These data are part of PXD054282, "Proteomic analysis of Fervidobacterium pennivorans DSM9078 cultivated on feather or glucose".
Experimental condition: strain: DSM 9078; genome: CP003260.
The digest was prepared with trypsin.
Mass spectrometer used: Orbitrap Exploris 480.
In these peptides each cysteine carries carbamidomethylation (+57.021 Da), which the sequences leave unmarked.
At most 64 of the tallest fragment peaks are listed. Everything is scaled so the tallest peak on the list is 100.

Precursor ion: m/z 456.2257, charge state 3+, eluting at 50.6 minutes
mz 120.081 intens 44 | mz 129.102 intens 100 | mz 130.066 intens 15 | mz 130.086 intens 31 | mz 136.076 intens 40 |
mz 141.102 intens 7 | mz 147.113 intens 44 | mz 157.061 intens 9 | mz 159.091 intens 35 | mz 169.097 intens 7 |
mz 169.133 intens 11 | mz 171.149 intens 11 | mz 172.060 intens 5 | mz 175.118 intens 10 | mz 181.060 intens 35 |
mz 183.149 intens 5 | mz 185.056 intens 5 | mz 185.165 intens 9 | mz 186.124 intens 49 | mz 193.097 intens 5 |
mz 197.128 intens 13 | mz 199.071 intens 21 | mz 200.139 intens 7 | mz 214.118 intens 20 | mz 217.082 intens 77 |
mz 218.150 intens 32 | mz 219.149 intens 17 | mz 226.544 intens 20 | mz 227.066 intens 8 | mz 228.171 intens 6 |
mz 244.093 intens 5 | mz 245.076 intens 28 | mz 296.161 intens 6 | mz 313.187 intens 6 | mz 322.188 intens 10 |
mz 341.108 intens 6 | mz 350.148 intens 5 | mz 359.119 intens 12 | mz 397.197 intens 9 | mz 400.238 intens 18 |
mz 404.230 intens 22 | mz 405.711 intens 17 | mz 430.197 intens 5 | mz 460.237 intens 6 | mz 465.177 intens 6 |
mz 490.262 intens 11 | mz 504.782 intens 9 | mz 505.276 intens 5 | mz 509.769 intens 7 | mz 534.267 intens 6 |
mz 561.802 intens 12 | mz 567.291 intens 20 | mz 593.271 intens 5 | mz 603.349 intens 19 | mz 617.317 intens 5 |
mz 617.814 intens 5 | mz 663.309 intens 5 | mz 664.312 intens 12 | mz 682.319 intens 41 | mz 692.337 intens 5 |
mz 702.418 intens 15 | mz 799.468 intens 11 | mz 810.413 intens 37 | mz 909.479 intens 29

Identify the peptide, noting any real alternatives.
DENVVKDYWAK
Probability: 0.99

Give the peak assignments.
129.10: y1-H2O
130.09: y1-NH3
136.08: Y immonium
147.11: y1
159.09: W immonium
186.12: NV-CO internal
200.14: y2-H2O
214.12: NV internal
217.08: a2
218.15: y2
227.07: b2-H2O
228.17: VK internal
244.09: EN internal
245.08: b2
313.19: NVV internal
341.11: b3-H2O
350.15: YW internal
359.12: b3
397.20: y6-NH3^2
404.23: y3
405.71: y6^2
465.18: DYW internal
504.78: y8^2
561.80: y9^2
567.29: y4
593.27: KDYW internal
617.32: y10-H2O^2
617.81: y10-NH3^2
664.31: y5-H2O
682.32: y5
810.41: y6
909.48: y7

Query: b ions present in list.
b2 and b3.

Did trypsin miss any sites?
Missed sites: 1, after K6.